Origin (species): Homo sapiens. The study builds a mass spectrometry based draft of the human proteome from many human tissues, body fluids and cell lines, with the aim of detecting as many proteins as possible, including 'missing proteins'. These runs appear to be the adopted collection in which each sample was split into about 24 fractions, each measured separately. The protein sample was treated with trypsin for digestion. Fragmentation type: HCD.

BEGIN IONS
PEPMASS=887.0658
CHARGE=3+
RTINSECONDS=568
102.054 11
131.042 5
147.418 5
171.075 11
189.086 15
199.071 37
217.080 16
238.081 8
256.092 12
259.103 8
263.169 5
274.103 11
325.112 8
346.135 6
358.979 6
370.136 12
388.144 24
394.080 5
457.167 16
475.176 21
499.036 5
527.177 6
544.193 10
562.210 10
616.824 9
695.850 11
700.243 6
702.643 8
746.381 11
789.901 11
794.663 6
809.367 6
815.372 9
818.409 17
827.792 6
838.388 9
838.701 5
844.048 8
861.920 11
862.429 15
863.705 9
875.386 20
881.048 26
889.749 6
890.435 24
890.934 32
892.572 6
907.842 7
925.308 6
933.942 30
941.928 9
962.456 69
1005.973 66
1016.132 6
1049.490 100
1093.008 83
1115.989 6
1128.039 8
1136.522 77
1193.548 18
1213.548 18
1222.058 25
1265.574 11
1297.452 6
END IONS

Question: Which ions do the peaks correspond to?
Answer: [(616.824, "y12++"), (695.850, "y14++"), (746.381, "y15++"), (789.901, "y16++"), (818.409, "y17++"), (861.920, "y18++"), (890.435, "y19++"), (933.942, "y20++"), (962.456, "y21++"), (1005.973, "y22++"), (1049.490, "y23++"), (1093.008, "y24++"), (1136.522, "y25++"), (1193.548, "y26++"), (1222.058, "y27++"), (1265.574, "y28++"), (844.048, "y28+++"), (217.080, "b2"), (274.103, "b3"), (388.144, "b4"), (475.176, "b5"), (562.210, "b6"), (1213.548, "y27-NH3++"), (199.071, "b2-H2O"), (256.092, "b3-H2O"), (370.136, "b4-H2O"), (457.167, "b5-H2O"), (544.193, "b6-H2O"), (102.054, "a1"), (189.086, "a2"), (881.048, "p-H2O+++"), (259.103, "int(SGN)"), (346.135, "int(SGNS)"), (862.429, "y18++ M+1"), (890.934, "y19++ M+1")]

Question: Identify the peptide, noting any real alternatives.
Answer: (+42.01)-SSGNSSSSGSGSGSTSAGSSSPGARRETK
Certainty: 99%